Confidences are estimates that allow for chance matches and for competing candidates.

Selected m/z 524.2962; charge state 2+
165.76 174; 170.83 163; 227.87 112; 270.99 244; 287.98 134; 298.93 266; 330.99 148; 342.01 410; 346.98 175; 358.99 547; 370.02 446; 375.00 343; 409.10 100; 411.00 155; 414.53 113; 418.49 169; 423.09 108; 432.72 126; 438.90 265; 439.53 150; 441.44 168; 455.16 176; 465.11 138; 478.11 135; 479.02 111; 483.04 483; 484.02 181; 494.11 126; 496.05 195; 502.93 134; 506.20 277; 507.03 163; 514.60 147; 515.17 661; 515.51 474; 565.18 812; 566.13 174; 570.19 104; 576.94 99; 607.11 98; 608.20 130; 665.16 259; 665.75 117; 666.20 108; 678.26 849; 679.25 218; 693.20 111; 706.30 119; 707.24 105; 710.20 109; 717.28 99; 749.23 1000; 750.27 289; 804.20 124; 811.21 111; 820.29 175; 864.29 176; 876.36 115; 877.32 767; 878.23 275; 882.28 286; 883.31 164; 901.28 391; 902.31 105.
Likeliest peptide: GIGAAISM(ox)ALK (99%)
Matched intensity: 56%
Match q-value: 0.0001
Measured neutral mass: 1046.578 Da
Order not fixed by the main ion series: G1-I2, A9-L10
What each peak is: 170.83 b2 | 227.87 b3 | 270.99 a4 | 298.93 b4 | 330.99 y3 | 370.02 b5 | 375.00 y7(2+) | 465.11 b6-18 | 478.11 y4 | 483.04 b6 | 484.02 b6 iso1 | 515.17 prec-18(2+) | 565.18 y5 | 566.13 y5 iso1 | 570.19 b7 | 678.26 y6 | 679.25 y6 iso1 | 717.28 b8 | 749.23 y7 | 750.27 y7 iso1 | 820.29 y8 | 877.32 y9 | 878.23 y9 iso1 | 901.28 b10 | 902.31 b10 iso1

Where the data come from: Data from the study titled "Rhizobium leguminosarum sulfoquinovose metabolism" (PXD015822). The sample material stems from Rhizobium cf. leguminosarum. Recorded for this sample: material: whole cell lysate; treatment: sulfoquinovose. The protease here was trypsin. Mass spectrometer: LTQ Orbitrap Elite. Fragmentation method: CID. Fragment m/z values are accurate only to about 0.5.